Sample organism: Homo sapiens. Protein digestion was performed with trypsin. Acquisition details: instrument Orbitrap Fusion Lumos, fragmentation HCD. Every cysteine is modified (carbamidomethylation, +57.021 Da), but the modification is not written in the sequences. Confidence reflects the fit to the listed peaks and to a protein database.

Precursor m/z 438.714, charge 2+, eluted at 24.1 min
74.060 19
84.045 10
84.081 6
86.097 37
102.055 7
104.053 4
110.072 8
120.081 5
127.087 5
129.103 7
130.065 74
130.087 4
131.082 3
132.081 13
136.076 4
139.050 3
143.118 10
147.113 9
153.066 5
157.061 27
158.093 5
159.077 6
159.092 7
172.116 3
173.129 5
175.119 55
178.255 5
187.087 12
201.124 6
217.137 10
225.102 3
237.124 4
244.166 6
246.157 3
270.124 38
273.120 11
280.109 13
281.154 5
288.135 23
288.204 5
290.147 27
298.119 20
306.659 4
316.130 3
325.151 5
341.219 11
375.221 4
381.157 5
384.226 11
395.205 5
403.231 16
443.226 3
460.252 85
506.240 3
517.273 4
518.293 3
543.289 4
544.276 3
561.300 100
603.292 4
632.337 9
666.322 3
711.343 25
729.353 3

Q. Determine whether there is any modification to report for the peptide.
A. No, there is none to report.

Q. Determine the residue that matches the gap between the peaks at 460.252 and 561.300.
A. They sit 101.048 apart, and that matches threonine (T) (residue mass 101.048).

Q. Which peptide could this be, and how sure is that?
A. EWTGIDR
Match confidence: confident
Next best: none

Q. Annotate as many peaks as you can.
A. Imm-T 74.060; Imm-E-H2O 84.045; Imm-L/I 86.097; a1 102.055; TG-CO internal 131.082; y1-NH3 158.093; TG internal 159.077; Imm-W 159.092; y1 175.119; y2-NH3 273.120; y5++ 281.154; a2 288.135; y2 290.147; b2-H2O 298.119; b2 316.130; y3 403.231; y4-NH3 443.226; y4 460.252; y5-H2O 543.289; y5-NH3 544.276; y5 561.300

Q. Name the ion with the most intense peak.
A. For m/z 561.300, the assignment is y5: the last 5 residues (TGIDR), charge 1+.